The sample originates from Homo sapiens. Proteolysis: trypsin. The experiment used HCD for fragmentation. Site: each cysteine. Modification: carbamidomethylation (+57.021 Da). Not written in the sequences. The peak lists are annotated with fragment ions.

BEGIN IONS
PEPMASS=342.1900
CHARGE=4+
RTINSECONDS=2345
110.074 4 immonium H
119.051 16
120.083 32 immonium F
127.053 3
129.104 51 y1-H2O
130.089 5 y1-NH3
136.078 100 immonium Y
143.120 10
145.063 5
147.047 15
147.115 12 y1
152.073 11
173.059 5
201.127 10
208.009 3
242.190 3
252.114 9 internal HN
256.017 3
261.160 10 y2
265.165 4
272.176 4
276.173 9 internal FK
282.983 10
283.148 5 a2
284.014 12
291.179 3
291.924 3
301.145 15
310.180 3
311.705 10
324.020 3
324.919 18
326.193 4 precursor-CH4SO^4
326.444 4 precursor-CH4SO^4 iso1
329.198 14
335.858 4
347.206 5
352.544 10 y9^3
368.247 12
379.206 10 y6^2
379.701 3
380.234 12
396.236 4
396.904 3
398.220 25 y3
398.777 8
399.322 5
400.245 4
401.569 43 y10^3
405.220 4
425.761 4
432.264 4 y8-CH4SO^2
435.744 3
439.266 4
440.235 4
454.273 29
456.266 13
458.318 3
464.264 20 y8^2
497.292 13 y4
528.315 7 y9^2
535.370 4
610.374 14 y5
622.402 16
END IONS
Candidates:
1. YFKGLM[Oxidation]LVHNK - very strong, 99%
Modified residues: oxidation on M6
Theoretical neutral mass: 1364.7275 Da
Precursor error: +2.5 ppm
Explained intensity: 54%
Source protein: Glucosamine-6-phosphate deaminase 1 (GNPDA1, P46926)
Location: 254-264
Neutral mass: 1364.731 Da
Residues the ladder does not order: G4-L5